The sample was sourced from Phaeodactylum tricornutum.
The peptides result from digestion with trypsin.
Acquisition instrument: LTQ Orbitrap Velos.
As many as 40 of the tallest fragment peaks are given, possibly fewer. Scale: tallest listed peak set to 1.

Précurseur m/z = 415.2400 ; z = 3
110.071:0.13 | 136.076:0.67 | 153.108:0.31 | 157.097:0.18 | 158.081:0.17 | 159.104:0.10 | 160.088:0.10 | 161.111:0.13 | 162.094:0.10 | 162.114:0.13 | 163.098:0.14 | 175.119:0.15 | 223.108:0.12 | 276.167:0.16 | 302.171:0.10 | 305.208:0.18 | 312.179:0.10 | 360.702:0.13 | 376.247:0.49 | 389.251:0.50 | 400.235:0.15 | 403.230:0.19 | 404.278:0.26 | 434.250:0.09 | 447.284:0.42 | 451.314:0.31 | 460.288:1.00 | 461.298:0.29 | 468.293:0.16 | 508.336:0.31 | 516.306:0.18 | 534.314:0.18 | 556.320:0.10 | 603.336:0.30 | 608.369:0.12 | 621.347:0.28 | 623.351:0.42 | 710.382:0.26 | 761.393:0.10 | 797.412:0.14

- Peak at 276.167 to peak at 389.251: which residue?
  A gap of 113.084 fits leucine or isoleucine (L/I), residue mass 113.084.

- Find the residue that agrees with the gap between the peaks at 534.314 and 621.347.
  The two peaks differ by 87.033; this matches serine (S), residue mass 87.032.

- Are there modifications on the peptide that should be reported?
  Yes. Modification(s): an iTRAQ 8-plex tag on the N-terminus.

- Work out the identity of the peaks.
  {"y1 +R": 175.119, "y2 +T": 276.167, "y3 +L": 389.251, "y4 +A": 460.288, "y5 +Y": 623.351, "y5++": 312.179, "y6 +S": 710.382, "y7 +S": 797.412, "b1 +[iTRAQ8plex]-A": 376.247, "b2 +A": 447.284, "b3 +S": 534.314, "b4 +S": 621.347, "b3-H2O": 516.306, "b4-H2O": 603.336, "imm. Y": 136.076}

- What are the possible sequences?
  * [iTRAQ8plex]-AASSYALTR: high

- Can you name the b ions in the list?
  b1, b2, b3 and b4.